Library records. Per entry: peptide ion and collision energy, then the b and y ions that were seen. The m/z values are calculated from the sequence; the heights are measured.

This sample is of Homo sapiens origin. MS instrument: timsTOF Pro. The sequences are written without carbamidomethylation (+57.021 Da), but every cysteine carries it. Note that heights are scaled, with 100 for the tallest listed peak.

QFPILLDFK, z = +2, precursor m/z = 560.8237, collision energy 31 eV
276.134 25 b2
294.181 39 y2
522.292 16 y4
635.376 100 y5
845.513 24 y7
992.582 21 y8

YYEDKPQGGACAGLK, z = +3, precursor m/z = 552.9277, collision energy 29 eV
327.134 32 b2
479.742 43 y10++
543.790 52 y11++
548.286 36 y5
601.303 46 y12++
619.323 28 y6
635.264 53 b11++
665.825 100 y13++
676.345 48 y7
699.293 27 b13++
733.366 29 y8
747.356 31 y14++
861.425 29 y9
958.477 46 y10

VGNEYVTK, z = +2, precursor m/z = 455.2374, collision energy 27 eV
248.160 38 y2
510.292 32 y4
639.335 36 y5
753.378 49 y6
810.399 100 y7

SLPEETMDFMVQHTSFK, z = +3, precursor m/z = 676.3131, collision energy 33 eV
381.213 79 y3
482.261 79 y4
562.781 100 y9++
619.320 71 y5
736.339 89 y12++
747.378 60 y6
846.447 29 y7
865.382 93 y14++
903.376 29 b8
913.908 74 y15++
977.487 77 y8
1124.556 42 y9
1239.583 62 y10
1370.623 29 y11

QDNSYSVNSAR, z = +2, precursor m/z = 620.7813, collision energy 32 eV
244.093 100 b2
333.188 51 y3
358.136 33 b3
447.231 30 y4
546.299 26 y5
633.331 37 y6
794.332 26 b7
796.395 24 y7
883.427 11 y8
997.470 41 y9
1112.497 10 y10

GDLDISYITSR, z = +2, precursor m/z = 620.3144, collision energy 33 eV
286.140 56 b3
363.199 36 y3
401.167 79 b4
476.283 56 y4
514.251 31 b5
601.283 33 b6
639.346 46 y5
726.378 100 y6
764.346 57 b7
839.462 37 y7
954.489 39 y8
1067.573 48 y9

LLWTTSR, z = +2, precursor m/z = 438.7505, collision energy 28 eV
262.151 4 y2
363.199 7 y3
413.255 9 b3
464.246 40 y4
650.326 100 y5
763.410 11 y6

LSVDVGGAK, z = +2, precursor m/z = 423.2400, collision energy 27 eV
275.171 52 y3
332.193 21 y4
415.219 51 b4
546.288 24 y6
628.330 23 b7
645.357 100 y7
732.389 17 y8

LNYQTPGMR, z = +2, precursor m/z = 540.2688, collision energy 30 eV
391.198 65 b3
460.234 80 y4
519.256 45 b4
561.281 85 y5
689.340 34 y6
774.378 61 b7
852.403 96 y7
966.446 100 y8

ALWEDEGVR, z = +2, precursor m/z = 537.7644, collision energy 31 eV
460.251 40 y4
500.250 27 b4
575.278 80 y5
704.321 100 y6
744.320 22 b6
890.400 60 y7
1003.484 22 y8

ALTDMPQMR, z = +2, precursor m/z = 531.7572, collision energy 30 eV
286.176 25 b3
306.159 23 y2
401.203 40 b4
434.218 12 y3
531.271 84 y4
532.244 30 b5
662.311 100 y5
777.338 59 y6
878.386 31 y7
888.395 10 b8
991.470 33 y8

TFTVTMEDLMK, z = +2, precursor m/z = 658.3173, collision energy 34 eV
506.264 71 y4
635.307 67 y5
681.328 84 b6
766.347 100 y6
867.395 86 y7
966.463 75 y8
1067.511 98 y9

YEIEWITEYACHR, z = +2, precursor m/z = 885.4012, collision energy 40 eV
472.209 70 y3
535.240 57 b4
543.246 67 y4
706.309 53 y5
721.319 54 b5
835.352 50 y6
935.451 59 b7
936.399 71 y7
1049.483 74 y8
1064.494 83 b8
1235.563 83 y9
1364.605 100 y10
1595.683 39 b12